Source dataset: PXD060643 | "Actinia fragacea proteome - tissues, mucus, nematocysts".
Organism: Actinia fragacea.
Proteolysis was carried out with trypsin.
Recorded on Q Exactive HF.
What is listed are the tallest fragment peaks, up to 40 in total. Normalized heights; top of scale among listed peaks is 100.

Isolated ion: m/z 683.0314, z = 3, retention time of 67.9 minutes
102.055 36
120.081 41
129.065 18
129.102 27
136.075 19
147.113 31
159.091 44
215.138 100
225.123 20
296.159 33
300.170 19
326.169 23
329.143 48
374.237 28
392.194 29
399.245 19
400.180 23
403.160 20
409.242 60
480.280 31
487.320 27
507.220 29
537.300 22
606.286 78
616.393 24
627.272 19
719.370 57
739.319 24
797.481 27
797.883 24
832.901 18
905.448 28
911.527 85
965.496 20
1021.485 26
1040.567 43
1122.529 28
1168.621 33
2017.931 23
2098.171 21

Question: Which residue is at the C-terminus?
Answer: K, that is, lysine.

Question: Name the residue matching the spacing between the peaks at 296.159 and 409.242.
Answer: Peak-to-peak difference 113.083; matches leucine or isoleucine (L/I), residue mass 113.084.

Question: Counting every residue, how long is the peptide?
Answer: Residues: 22.

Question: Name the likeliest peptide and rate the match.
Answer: [-17.0265]-QALLAGAEAAGAEGGPNVIVQK
Chance of being right: 98%

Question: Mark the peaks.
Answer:
mz,ion
102.055,imm(E)
129.102,y1-H2O
147.113,y1
296.159,b3
329.143,int(AGAE)
374.237,y3
399.245,y7²⁺
409.242,b4
480.280,b5
487.320,y4
537.300,b6
719.370,b8-H2O
797.481,y7
911.527,y9
1040.567,y10
1168.621,y12
Likely also present: ELTDWIVDNMK [z=2] - y3 392.194, y4 507.220, y5 606.286, y7 905.448